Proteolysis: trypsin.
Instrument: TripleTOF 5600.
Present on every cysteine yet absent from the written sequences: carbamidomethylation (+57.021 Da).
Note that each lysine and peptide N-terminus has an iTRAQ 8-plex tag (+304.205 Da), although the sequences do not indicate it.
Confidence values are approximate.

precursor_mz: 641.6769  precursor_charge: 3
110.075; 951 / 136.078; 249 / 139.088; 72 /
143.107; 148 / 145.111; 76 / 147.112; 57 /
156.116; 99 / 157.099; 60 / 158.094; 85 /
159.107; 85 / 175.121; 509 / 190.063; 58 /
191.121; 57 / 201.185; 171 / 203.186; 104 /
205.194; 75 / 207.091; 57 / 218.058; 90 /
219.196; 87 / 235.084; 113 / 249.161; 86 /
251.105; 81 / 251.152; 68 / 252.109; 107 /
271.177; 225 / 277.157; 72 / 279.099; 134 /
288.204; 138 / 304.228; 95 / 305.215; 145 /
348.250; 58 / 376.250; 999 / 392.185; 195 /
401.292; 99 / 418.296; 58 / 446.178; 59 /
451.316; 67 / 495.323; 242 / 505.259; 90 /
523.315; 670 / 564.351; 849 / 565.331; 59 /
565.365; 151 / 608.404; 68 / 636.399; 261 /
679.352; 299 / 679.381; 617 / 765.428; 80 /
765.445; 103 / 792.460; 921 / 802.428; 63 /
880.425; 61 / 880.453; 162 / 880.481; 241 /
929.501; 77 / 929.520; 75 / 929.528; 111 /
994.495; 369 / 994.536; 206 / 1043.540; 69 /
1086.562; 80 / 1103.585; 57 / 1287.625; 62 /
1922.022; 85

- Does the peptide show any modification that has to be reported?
  No modification to report.

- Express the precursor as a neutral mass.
  Evaluating 3 × (m/z − 1.00728) gives 1922.009 Da.

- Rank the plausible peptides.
  AFLEDNHLDYIIR (prob. 0.99)

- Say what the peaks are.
  - 175.12: y1 +R
- 288.20: y2 +I
- 401.29: y3 +I
- 564.35: y4 +Y
- 679.38: y5 +D
- 792.46: y6 +L
- 929.52: y7 +H
- 1287.63: y10 +EDN
- 376.25: b1 +A
- 523.32: b2 +F
- 636.40: b3 +L
- 765.45: b4 +E
- 880.48: b5 +D
- 994.50: b6 +N
- 158.09: y1-NH3
- 271.18: y2-NH3
- 348.25: a1
- 495.32: a2
- 608.40: a3
- 249.16: YI-CO internal
- 251.11: DY-CO internal
- 251.15: HL internal
- 252.11: NH internal
- 277.16: YI internal
- 279.10: DY internal
- 392.19: LDY internal
- 136.08: imm Y
- 305.22: cleaved tag